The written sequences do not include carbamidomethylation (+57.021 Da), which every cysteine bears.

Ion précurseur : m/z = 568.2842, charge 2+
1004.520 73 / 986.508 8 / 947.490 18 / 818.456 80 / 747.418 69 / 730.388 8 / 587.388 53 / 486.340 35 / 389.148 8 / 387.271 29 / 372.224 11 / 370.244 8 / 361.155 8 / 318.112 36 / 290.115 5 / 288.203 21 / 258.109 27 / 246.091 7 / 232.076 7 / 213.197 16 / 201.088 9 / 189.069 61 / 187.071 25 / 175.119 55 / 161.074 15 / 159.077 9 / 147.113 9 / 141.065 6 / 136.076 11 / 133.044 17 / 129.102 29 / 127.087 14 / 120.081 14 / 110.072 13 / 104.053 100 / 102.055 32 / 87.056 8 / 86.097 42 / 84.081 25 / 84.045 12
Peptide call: MGEACTVVLR
Confidence in the match: 0.99
Alternatives: none found
Chemical formula: C46H82N14O15S2 | Precursor mass error: +1.1 ppm | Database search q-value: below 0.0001 | Source protein: CCT-beta (DPMN_052626, A0A9D4CLM0) | Protein positions: 292-301 | Measured neutral mass: 1134.554 Da
Peak labels: y1 +R (175.12), y2 +L (288.20), y3 +V (387.27), y4 +V (486.34), y5 +T (587.39), y6 +C (747.42), y7 +A (818.46), y8 +E (947.49), y9 +G (1004.52), b2 +MG (189.07), b3 +E (318.11), b4 +A (389.15), y3-NH3 (370.24), y6-NH3 (730.39), y9-H2O (986.51), a2 (161.07), a3 (290.12), a4 (361.16), GE-CO internal (159.08), GE internal (187.07), EA internal (201.09), AC internal (232.08), GEA internal (258.11), imm. E-H2O (84.05), imm. L/I (86.10), imm. E (102.06), imm. M (104.05), imm. C(cam) (133.04)

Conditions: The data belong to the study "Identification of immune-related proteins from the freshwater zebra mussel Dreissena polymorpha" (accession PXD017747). The material is from Dreissena polymorpha. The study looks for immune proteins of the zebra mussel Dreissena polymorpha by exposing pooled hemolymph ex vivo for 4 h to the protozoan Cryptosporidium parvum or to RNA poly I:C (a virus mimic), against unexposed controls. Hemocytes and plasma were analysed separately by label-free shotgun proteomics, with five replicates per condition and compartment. The sample was digested using trypsin. Mass spectrometer: Q Exactive HF.